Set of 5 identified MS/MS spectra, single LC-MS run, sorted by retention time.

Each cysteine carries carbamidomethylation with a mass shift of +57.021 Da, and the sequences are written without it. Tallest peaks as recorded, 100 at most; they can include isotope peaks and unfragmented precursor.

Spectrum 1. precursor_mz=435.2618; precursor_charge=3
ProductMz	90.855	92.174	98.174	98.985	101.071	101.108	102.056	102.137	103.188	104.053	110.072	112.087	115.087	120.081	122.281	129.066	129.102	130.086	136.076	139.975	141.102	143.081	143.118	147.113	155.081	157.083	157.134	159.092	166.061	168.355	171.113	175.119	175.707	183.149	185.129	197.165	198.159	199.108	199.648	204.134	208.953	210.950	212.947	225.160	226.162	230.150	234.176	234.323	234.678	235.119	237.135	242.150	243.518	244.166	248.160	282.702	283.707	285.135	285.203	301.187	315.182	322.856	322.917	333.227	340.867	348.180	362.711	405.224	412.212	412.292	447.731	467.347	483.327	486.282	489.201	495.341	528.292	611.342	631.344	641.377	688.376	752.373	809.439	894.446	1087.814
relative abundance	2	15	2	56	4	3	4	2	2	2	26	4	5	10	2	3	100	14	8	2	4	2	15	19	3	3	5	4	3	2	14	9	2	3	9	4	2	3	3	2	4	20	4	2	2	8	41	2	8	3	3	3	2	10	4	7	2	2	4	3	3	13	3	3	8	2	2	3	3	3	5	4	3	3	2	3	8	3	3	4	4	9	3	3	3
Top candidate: RKPLPTYTVTK, 0.90
Error: -1.8 ppm; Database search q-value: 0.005; Taxon: Aliivibrio salmonicida; Order taken from the database: R1-K2, P3-L4, P5-T6, Y7-V9
Peak assignments:
101.108,imm(K)
112.087,imm(R-NH3)
129.102,y1-H2O
130.086,y1-NH3
136.076,imm(Y)
147.113,y1
230.150,y2-H2O
248.160,y2
285.203,b2
348.180,y6-NH3++
405.224,y7++
467.347,a4
495.341,b4
611.342,y5
809.439,y7

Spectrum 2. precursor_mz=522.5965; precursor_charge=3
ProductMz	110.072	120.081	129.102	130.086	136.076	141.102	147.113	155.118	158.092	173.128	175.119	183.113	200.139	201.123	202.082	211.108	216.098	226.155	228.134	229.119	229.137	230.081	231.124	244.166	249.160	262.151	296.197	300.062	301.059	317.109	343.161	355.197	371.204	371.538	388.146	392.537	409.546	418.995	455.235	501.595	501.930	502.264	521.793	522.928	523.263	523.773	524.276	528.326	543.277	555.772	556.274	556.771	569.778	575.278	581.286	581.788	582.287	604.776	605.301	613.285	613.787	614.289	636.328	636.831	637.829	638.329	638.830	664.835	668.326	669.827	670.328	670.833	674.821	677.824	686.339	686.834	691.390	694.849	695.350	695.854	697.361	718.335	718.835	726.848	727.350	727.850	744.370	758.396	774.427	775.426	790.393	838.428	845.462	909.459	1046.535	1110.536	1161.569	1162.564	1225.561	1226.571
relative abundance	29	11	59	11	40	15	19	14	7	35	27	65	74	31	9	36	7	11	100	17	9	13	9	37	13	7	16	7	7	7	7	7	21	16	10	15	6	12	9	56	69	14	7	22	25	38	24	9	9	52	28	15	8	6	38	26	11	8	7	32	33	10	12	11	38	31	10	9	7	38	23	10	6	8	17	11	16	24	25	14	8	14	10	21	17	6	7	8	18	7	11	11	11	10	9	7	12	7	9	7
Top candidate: INIDSNAM(+15.99)YRQPK, 0.99
Error: +0.6 ppm; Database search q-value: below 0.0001; Taxon: Aliivibrio salmonicida; Order taken from the database: R10-Q11
Peak assignments:
129.102,y1-H2O
130.086,y1-NH3
136.076,imm(Y)
147.113,y1
200.139,a2
211.108,b2-NH3
226.155,y2-H2O
228.134,b2
229.137,b2 isotope
244.166,y2
317.109,int(DSN)
343.161,int(NID)
355.197,y3-NH3
388.146,int(DSNA)
455.235,y7++
523.773,y9-CH4SO++
524.276,y9-CH4SO++ isotope
528.326,y4
543.277,b5
555.772,y9++
556.274,y9++ isotope
556.771,y9++ 2nd isotope
581.286,y10-CH4SO++
581.788,y10-CH4SO++ isotope
582.287,y10-CH4SO++ 2nd isotope
604.776,y10-NH3++
613.285,y10++
613.787,y10++ isotope
614.289,y10++ 2nd isotope
637.829,y11-CH4SO++
638.329,y11-CH4SO++ isotope
638.830,y11-CH4SO++ 2nd isotope
669.827,y11++
670.328,y11++ isotope
670.833,y11++ 2nd isotope
691.390,y5
694.849,y12-CH4SO++
695.350,y12-CH4SO++ isotope
695.854,y12-CH4SO++ 2nd isotope
718.335,y12-NH3++
718.835,y12-NH3++ isotope
726.848,y12++
727.350,y12++ isotope
727.850,y12++ 2nd isotope
774.427,y6-CH4SO
775.426,y6-CH4SO isotope
838.428,y6
845.462,y7-CH4SO
909.459,y7
1046.535,y9-CH4SO
1110.536,y9
1161.569,y10-CH4SO
1162.564,y10-CH4SO isotope
1225.561,y10
1226.571,y10 isotope

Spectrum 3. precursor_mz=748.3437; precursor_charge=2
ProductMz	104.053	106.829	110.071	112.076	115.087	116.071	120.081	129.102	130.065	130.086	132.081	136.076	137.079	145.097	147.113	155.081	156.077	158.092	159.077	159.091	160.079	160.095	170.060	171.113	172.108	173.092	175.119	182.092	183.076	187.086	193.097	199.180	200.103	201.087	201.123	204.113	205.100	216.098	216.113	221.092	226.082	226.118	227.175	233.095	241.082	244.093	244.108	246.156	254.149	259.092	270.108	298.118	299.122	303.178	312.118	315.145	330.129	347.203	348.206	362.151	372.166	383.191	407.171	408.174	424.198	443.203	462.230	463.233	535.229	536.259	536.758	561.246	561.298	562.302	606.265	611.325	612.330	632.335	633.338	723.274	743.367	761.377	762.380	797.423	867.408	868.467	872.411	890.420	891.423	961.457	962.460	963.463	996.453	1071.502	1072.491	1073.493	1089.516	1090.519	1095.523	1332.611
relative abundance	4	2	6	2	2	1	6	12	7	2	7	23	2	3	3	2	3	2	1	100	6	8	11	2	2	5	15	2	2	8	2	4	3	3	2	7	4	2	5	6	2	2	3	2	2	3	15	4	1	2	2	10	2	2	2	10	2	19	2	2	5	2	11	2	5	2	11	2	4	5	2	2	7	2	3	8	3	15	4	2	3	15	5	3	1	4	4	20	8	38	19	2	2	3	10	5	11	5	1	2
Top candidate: YGWQAEEAVDTAR, 0.99
Error: -0.7 ppm; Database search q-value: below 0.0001; Taxon: Aliivibrio salmonicida; Order taken from the database: none
Peak assignments:
136.076,imm(Y)
137.079,imm(Y) isotope
145.097,int(TA-CO)
155.081,int(TA-H2O)
158.092,y1-NH3
159.091,imm(W)
160.095,imm(W) isotope
171.113,int(AV)
172.108,int(QA-CO)
173.092,int(TA)
175.119,y1
183.076,int(AE-H2O)
193.097,a2
200.103,int(QA)
201.087,int(AE)
216.113,int(GW-CO)
221.092,b2
241.082,int(EE-H2O)
244.108,int(GW)
246.156,y2
259.092,int(EE)
312.118,int(AEE-H2O)
315.145,int(WQ)
330.129,int(AEE)
347.203,y3
348.206,y3 isotope
372.166,int(GWQ)
407.171,b3
408.174,b3 isotope
443.203,int(GWQA)
462.230,y4
463.233,y4 isotope
535.229,b4
536.259,y10-H2O++
536.758,y10-H2O++ isotope
561.298,y5
562.302,y5 isotope
606.265,b5
632.335,y6
633.338,y6 isotope
743.367,y7-H2O
761.377,y7
762.380,y7 isotope
872.411,y8-H2O
890.420,y8
891.423,y8 isotope
961.457,y9
962.460,y9 isotope
963.463,y9 2nd isotope
1071.502,y10-H2O
1072.491,y10-NH3
1073.493,y10-NH3 isotope
1089.516,y10
1090.519,y10 isotope
1332.611,y12

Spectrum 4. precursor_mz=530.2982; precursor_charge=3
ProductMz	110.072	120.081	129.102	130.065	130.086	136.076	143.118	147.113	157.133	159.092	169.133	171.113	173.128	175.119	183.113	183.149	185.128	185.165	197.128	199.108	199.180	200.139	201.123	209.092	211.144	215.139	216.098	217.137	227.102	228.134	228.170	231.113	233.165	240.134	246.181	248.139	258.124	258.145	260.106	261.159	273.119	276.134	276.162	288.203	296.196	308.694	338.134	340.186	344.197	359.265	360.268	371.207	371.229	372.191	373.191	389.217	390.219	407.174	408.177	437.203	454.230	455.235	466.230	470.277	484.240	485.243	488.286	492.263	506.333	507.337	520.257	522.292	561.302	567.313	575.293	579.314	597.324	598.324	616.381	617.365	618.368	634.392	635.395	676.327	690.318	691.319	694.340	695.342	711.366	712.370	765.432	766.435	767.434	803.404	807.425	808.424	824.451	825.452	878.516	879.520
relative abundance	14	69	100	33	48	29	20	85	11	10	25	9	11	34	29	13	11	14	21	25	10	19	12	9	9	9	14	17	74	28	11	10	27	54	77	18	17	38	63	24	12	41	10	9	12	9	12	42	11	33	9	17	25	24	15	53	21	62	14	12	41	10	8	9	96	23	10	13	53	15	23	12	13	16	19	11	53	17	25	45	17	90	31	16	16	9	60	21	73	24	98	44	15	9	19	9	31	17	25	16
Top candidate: KEPELNLMQFIVK, 0.99
Error: +2.1 ppm; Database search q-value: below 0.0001; Taxon: Aliivibrio salmonicida; Order taken from the database: K1-E2, P3-E4
Peak assignments:
120.081,imm(F)
129.102,y1-H2O
130.086,y1-NH3
147.113,y1
199.108,int(EP-CO)
200.139,int(LN-CO)
209.092,int(EP-H2O)
227.102,int(EP)
228.134,int(LN)
228.170,y2-H2O
233.165,int(FI-CO)
240.134,b2-H2O
246.181,y2
248.139,int(QF-CO)
258.145,b2
260.106,int(MQ)
261.159,int(FI)
276.134,int(QF)
340.186,int(PEL)
359.265,y3
360.268,y3 isotope
373.191,int(LMQ)
389.217,int(QFI)
390.219,int(QFI) isotope
407.174,int(MQF)
408.177,int(MQF) isotope
454.230,int(PELN)
455.235,int(PELN) isotope
466.230,b4-H2O
484.240,b4
485.243,b4 isotope
488.286,int(QFIV)
506.333,y4
507.337,y4 isotope
520.257,int(LMQF)
567.313,int(PELNL)
579.314,b5-H2O
597.324,b5
598.324,b5 isotope
617.365,y5-NH3
618.368,y5-NH3 isotope
634.392,y5
635.395,y5 isotope
694.340,b6-NH3
695.342,b6-NH3 isotope
711.366,b6
712.370,b6 isotope
765.432,y6
766.435,y6 isotope
767.434,y6 2nd isotope
807.425,b7-NH3
808.424,b7-NH3 isotope
824.451,b7
825.452,b7 isotope
878.516,y7
879.520,y7 isotope

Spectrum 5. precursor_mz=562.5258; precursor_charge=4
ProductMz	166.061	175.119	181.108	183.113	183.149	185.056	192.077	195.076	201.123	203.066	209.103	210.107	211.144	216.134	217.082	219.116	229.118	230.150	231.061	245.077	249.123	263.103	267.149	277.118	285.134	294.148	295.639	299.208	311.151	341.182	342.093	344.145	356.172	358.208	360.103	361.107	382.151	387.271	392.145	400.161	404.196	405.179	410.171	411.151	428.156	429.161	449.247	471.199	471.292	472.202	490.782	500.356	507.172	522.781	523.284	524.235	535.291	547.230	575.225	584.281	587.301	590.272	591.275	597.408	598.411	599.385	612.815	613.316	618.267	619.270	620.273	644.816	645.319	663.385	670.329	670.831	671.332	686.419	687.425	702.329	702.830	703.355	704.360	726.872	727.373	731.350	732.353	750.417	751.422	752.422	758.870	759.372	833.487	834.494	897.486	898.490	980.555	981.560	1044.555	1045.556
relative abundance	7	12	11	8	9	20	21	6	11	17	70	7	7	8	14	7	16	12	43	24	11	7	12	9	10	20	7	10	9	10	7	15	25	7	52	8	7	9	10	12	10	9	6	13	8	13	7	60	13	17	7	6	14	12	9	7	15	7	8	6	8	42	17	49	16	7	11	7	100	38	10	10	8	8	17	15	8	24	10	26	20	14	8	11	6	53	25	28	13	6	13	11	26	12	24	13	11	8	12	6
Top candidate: AHFDFIIDDEFFSKLQM(+15.99)K, 0.99
Error: +1.0 ppm; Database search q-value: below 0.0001; Taxon: Aliivibrio salmonicida; Order taken from the database: A1-H2, L15-Q16, M17-K18
Peak assignments:
181.108,a2
209.103,b2
210.107,b2 isotope
230.150,y2-CH4SO
277.118,y2-NH3
294.148,y2
342.093,int(DDE-H2O)
344.145,int(IDD)
356.172,b3
358.208,y3-CH4SO
360.103,int(DDE)
361.107,int(DDE) isotope
392.145,int(DEF)
400.161,int(HFD)
404.196,y3-H2O
405.179,y3-NH3
410.171,int(FDF)
449.247,y7++
471.199,b4
471.292,y4-CH4SO
472.202,b4 isotope
490.782,y8-CH4SO++
507.172,int(DDEF)
522.781,y8++
523.284,y8++ isotope
535.291,y4
547.230,int(HFDF)
587.301,y9++
590.272,a5
591.275,a5 isotope
599.385,y5-CH4SO
612.815,y10-CH4SO++
613.316,y10-CH4SO++ isotope
618.267,b5
619.270,b5 isotope
620.273,b5 2nd isotope
644.816,y10++
645.319,y10++ isotope
663.385,y5
670.329,y11-CH4SO++
670.831,y11-CH4SO++ isotope
671.332,y11-CH4SO++ 2nd isotope
686.419,y6-CH4SO
687.425,y6-CH4SO isotope
702.329,y11++
702.830,y11++ isotope
703.355,a6
704.360,a6 isotope
726.872,y12-CH4SO++
727.373,y12-CH4SO++ isotope
731.350,b6
732.353,b6 isotope
750.417,y6
751.422,y6 isotope
752.422,y6 2nd isotope
758.870,y12++
759.372,y12++ isotope
833.487,y7-CH4SO
834.494,y7-CH4SO isotope
897.486,y7
898.490,y7 isotope
980.555,y8-CH4SO
981.560,y8-CH4SO isotope
1044.555,y8
1045.556,y8 isotope

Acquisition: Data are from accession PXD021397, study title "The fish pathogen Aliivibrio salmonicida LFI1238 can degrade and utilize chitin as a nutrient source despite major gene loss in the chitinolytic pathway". The biological material was derived from Aliivibrio salmonicida LFI1238. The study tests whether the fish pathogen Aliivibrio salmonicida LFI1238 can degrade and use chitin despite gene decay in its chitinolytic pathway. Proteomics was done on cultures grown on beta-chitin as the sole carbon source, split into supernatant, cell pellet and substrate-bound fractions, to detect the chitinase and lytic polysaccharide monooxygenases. Cultures in minimal medium with 1% beta-chitin harvested at mid-exponential phase; supernatant, pellet and chitin-bound fractions; BugBuster lysis, TCA precipitation, short SDS-gel cleanup, in-gel trypsin digestion, C18 ZipTip; label-free LC-MS/MS on Q Exactive. Sample details: strain: LFI1238; medium: minimal medium with 1% beta-chitin as sole carbon source; time: mid-exponential phase. The protein sample was treated with trypsin for digestion. Peptides were fragmented with HCD and the spectra were recorded on Q Exactive.